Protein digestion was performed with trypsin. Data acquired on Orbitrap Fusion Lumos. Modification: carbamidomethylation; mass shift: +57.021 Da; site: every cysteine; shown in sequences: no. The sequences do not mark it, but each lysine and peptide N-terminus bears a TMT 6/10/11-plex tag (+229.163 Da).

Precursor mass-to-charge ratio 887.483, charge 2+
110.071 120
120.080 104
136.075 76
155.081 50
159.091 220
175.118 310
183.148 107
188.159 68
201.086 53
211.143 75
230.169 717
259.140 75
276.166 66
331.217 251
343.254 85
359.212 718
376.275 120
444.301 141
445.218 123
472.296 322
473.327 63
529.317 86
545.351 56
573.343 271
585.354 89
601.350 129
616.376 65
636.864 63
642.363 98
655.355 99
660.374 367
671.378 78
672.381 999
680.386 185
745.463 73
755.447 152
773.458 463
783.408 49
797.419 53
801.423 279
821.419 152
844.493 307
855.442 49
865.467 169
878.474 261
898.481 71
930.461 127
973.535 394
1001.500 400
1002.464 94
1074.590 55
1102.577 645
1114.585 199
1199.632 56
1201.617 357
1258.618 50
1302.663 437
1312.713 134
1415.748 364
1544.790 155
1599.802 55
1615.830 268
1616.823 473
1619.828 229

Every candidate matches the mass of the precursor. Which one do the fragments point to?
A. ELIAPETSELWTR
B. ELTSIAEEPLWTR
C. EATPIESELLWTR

Which one? B, ELTSIAEEPLWTR.

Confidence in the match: 99%
Fragment annotation: 175.118: y1 | 276.166: y2 | 672.381: y5 | 801.423: y6 | 930.461: y7 | 1001.500: y8 | 1114.585: y9 | 1201.617: y10 | 1302.663: y11 | 1415.748: y12 | 359.212: b1 | 472.296: b2 | 573.343: b3 | 660.374: b4 | 773.458: b5 | 844.493: b6 | 973.535: b7 | 1102.577: b8 | 1199.632: b9 | 1312.713: b10 | 259.140: y2-17 | 445.218: y3-17 | 655.355: y5-17 | 783.408: y6-18 | 642.363: b4-18 | 755.447: b5-18 | 331.217: a1 | 444.301: a2 | 545.351: a3 | 745.463: a5 | 1074.590: a8 | 878.474: precursor-18^2 | 183.148: PL-28 internal | 201.086: AE internal | 211.143: PL internal | 159.091: W immonium | 230.169: whole tag